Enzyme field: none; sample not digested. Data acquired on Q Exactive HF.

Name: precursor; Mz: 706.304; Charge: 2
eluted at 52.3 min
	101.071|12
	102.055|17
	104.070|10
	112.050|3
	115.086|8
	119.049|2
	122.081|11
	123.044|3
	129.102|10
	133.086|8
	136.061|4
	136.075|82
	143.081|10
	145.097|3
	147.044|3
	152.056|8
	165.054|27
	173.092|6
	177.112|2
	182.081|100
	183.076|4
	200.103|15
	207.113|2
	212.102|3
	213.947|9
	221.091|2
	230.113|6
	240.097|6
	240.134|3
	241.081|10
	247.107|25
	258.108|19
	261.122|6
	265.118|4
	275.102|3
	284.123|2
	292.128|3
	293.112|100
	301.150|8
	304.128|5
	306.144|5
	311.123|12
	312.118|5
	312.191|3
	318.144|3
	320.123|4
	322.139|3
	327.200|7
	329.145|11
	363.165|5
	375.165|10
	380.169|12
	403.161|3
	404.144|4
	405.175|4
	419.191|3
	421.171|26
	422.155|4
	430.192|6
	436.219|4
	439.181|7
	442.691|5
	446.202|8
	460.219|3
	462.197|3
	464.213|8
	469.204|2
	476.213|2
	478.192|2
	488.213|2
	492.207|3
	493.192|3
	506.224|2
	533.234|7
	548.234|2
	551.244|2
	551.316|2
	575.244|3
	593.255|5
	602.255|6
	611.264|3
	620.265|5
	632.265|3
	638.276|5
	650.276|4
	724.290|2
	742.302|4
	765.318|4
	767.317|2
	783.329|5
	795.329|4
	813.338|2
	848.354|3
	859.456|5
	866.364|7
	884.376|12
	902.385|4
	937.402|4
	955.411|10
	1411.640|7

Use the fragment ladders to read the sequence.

The precursor, m/z 706.304 with charge state 2+, has neutral mass 1410.593 Da.

y ladder from the C-terminus, baseline water + proton = 19.018:
y1 182.081: +163.063 = Y
y2 311.123: +129.042 = E
y3 439.181: +128.058 = Q
y5 611.264: +172.083 = a gap that may be A + T (this step gives no order)
Last y ion to whole peptide (MH+): 800.34 = residues not identified by this step

b series, reading in from the N-terminus, initial value a proton (1.007):
b2 143.081: +142.074 = a mass that would fit A + A
b3 306.144: +163.063 = Y
b4 363.165: +57.021 = G
b5 464.213: +101.048 = T
b6 551.244: +87.031 = S
b7 638.276: +87.032 = S
b9 902.385: +264.109 = a gap that may be T + Y (this step gives no order)

Joining the ladders at b 638.276 and y 611.264: 163.07 = Y
Joining the ladders at b 902.385 and y 611.264: 101.04 = T
Joining the ladders at b 902.385 and y 439.181: 71.04 = A

From these steps alone: (142.074 Da)YGTSSYTAQEY.

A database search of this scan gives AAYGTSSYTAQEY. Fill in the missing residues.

142.074: AA, 142.074 by calculation
The whole peptide comes to 1410.594 Da, against 1410.593 measured.

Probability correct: 0.99
What each peak is: 101.07: immonium Q; 102.06: immonium E; 115.09: a2; 136.08: immonium Y; 143.08: b2; 145.10: int. TA-CO; 173.09: int. TA; 182.08: y1; 200.10: int. AQ; 221.09: int. YG; 230.11: int. QE-CO; 240.10: int. QE-H2O; 247.11: int. YT-H2O; 258.11: int. QE; 265.12: int. YT; 292.13: int. AYG; 293.11: y2-H2O; 301.15: int. TAQ; 304.13: int. YGT-H2O; 306.14: b3; 311.12: y2; 322.14: int. YGT; 329.15: int. AQE; 363.17: b4; 421.17: y3-H2O; 422.16: y3-NH3; 430.19: int. TAQE; 436.22: a5; 439.18: y3; 446.20: b5-H2O; 464.21: b5; 492.21: y4-H2O; 493.19: y4-NH3; 533.23: b6-H2O; 551.24: b6; 593.26: y5-H2O; 611.26: y5; 620.27: b7-H2O; 638.28: b7; 783.33: b8-H2O; 884.38: b9-H2O; 902.39: b9; 955.41: b10-H2O